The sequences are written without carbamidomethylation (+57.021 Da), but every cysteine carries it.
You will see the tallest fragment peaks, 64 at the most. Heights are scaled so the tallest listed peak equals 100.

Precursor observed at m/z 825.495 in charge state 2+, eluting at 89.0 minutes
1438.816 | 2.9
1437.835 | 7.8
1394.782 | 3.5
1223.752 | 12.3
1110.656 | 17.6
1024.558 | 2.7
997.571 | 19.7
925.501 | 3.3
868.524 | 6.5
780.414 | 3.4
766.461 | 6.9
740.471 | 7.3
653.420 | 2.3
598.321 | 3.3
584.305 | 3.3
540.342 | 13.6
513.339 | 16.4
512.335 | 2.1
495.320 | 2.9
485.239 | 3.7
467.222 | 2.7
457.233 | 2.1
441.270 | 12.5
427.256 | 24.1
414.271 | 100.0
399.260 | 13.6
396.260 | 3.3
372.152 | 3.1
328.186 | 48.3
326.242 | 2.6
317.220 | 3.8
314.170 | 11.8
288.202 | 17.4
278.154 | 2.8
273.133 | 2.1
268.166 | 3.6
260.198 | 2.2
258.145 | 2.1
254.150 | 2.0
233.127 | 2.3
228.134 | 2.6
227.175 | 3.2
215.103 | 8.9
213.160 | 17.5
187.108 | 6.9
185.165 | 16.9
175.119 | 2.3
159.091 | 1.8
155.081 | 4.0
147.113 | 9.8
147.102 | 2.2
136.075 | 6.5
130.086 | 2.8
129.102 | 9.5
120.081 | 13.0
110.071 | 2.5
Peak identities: 414.271 = y4; 328.186 = b3; 427.256 = b4; 997.571 = y9; 1110.656 = y10; 213.160 = b2; 185.165 = a2; 513.339 = y5; 540.342 = b5; 399.260 = a4; 441.270 = int(DVLI); 1223.752 = y11; 314.170 = int(VDV); 147.113 = y1; 129.102 = y1-H2O; 215.103 = int(VD); 1437.835 = y13; 740.471 = y7; 187.108 = int(VD-CO); 868.524 = y8; 155.081 = int(PG); 317.220 = y3; 485.239 = int(IEQN); 268.166 = int(PGI); 396.260 = y4-H2O; 227.175 = int(LI); 372.152 = int(EQN); 130.086 = y1-NH3; 1024.558 = b9; 228.134 = int(NI); 653.420 = b6; 260.198 = y2; 254.150 = int(VPG)
Top candidate: IVDVLIEQNIVPGIK
Probability: 50%
Lower-ranked matches: IVDVLLEQNIVPGIK (confidence 50%)
I/L variants: identical fragment masses.

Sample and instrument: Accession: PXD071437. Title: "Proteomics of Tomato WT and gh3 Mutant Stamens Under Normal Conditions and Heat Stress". Material from Solanum lycopersicum was analysed. Experimental condition: strain: Micro-Tom; material: stamens from 10 mm floral buds. The enzyme used for digestion was trypsin. Acquired on Q Exactive.